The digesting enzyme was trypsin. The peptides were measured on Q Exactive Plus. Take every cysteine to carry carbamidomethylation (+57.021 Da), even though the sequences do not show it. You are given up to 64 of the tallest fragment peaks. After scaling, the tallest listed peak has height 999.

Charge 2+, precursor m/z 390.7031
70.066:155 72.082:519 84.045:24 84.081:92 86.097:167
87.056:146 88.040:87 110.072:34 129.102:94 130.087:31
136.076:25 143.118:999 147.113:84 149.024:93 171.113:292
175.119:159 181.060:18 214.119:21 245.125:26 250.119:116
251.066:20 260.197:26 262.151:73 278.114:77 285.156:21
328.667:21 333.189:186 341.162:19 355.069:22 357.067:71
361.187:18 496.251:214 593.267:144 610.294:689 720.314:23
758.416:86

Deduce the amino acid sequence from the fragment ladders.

In neutral form, the 2+ precursor at m/z 390.7031 has a mass of 779.392 Da.

The y-ion series, read from the C-terminus, with a start of 19.018 (water plus a proton):
y1 175.119: +156.101 = R
y2 262.151: +87.032 = S
y3 333.189: +71.038 = A
y4 496.251: +163.062 = Y
y5 610.294: +114.043 = N
The gap from the last y ion to the whole peptide (MH+) is 170.10, which corresponds to a gap that could be A + V, or G + L/I

Stepping through the b ions from the N-terminus, beginning from a proton (1.007):
b2 171.113: +170.106 = a gap that could be A + V, or G + L/I
b3 285.156: +114.043 = N

What the steps support is {170.106}NYASR; they leave the rest open.

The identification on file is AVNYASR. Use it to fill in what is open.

The gap of 170.106 is AV, calculated 170.106.
The whole peptide comes to 779.393 Da, against 779.392 measured.

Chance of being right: 0.99
Peak labels: 175.119 y1 | 262.151 y2 | 333.189 y3 | 496.251 y4 | 610.294 y5 | 171.113 b2 | 285.156 b3 | 245.125 y2-17 | 593.267 y5-17 | 143.118 a2 | 214.119 VN internal | 250.119 NY-28 internal | 278.114 NY internal | 72.082 imm V | 87.056 imm N | 136.076 imm Y